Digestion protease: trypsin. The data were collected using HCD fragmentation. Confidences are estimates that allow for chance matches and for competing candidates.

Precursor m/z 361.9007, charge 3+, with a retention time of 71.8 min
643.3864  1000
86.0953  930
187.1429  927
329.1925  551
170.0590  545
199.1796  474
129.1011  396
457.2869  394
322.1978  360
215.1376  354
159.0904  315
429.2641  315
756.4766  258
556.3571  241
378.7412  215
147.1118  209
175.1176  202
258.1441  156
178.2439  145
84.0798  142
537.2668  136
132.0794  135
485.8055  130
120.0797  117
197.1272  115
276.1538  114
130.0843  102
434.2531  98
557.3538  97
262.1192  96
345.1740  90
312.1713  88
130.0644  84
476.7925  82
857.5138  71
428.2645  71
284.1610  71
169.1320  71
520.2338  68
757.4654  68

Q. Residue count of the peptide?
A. Residues: 10.

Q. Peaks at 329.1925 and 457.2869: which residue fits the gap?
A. The gap comes to 128.0944. The residue that fits is lysine (K), residue mass 128.0950.

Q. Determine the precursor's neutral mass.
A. 1082.680 Da, obtained as 3 × (m/z − 1.00728).

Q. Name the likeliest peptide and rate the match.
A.
  LLTLSVKPGR (confidence 0.99)

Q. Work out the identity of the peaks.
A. 84.0798 = immonium K-17, 86.0953 = immonium L/I, 175.1176 = y1, 187.1429 = int(LT-28), 197.1272 = int(LT-18), 199.1796 = a2, 215.1376 = int(LT), 312.1713 = y3-17, 322.1978 = y6^2+, 329.1925 = y3, 378.7412 = y7^2+, 429.2641 = y8^2+, 457.2869 = y4, 485.8055 = y9^2+, 556.3571 = y5, 643.3864 = y6, 756.4766 = y7, 857.5138 = y8

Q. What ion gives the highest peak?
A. Ion y6 is the peak at m/z 643.3864: the last 6 residues (SVKPGR), charge 1+.

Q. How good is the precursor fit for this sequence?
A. The deviation from the calculated m/z of 361.9010 is -0.8 ppm.

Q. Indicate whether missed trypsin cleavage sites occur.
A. The peptide contains none.